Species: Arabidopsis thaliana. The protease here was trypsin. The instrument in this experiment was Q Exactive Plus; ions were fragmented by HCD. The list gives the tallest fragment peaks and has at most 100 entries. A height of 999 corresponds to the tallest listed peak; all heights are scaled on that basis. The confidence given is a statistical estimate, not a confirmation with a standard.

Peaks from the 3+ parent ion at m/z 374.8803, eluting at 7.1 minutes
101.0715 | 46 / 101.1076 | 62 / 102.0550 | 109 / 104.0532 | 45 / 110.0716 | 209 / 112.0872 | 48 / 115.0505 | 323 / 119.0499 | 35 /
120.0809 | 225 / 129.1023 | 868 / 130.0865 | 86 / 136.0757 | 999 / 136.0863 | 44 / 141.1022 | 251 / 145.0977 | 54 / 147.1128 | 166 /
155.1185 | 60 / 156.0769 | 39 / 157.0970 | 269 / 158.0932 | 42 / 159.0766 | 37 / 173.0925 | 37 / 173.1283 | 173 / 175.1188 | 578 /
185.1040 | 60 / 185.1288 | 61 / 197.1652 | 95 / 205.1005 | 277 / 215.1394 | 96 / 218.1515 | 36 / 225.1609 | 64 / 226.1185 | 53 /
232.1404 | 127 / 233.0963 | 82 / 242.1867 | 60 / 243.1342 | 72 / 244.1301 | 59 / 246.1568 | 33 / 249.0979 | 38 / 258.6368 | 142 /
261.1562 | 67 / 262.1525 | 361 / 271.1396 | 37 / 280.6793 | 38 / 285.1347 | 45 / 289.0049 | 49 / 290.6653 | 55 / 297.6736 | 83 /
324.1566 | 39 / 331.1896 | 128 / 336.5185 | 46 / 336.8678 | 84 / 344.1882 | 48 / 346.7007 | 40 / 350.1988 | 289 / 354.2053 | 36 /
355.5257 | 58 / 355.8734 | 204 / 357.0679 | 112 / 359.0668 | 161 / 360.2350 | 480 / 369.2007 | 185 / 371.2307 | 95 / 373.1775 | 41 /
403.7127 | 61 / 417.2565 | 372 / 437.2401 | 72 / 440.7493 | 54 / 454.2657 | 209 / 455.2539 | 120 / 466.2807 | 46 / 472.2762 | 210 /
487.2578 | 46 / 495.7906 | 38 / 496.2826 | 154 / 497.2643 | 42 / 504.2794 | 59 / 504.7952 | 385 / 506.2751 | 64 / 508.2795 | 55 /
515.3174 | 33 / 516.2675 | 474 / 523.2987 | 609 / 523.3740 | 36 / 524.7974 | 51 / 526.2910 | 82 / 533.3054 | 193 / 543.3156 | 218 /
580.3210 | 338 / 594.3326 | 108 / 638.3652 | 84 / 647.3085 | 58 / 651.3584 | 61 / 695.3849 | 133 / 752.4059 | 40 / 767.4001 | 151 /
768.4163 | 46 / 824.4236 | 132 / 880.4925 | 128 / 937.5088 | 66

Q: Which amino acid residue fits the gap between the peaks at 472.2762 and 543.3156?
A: The match is alanine (A): gap 71.0394, residue mass 71.0371.

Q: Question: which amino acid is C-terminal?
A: It is arginine (R).

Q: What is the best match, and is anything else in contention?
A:
  KLETAYK(+114.04)R [almost certain, 99%]

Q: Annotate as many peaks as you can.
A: y1 (175.1188) | y2 (417.2565) | y3 (580.3210) | y3²⁺ (290.6653) | y4 (651.3584) | y5 (752.4059) | b2 (242.1867) | b3 (371.2307) | b4 (472.2762) | b5 (543.3156) | y1-NH3 (158.0932) | b2-NH3 (225.1609) | b3-NH3 (354.2053) | b4-H2O (454.2657) | b4-NH3 (455.2539) | b5-NH3 (526.2910) | a1 (101.1076) | a5 (515.3174) | prec-NH3³⁺ (369.2007) | E immonium (102.0550) | R-NH3 immonium (112.0872) | Y immonium (136.0757)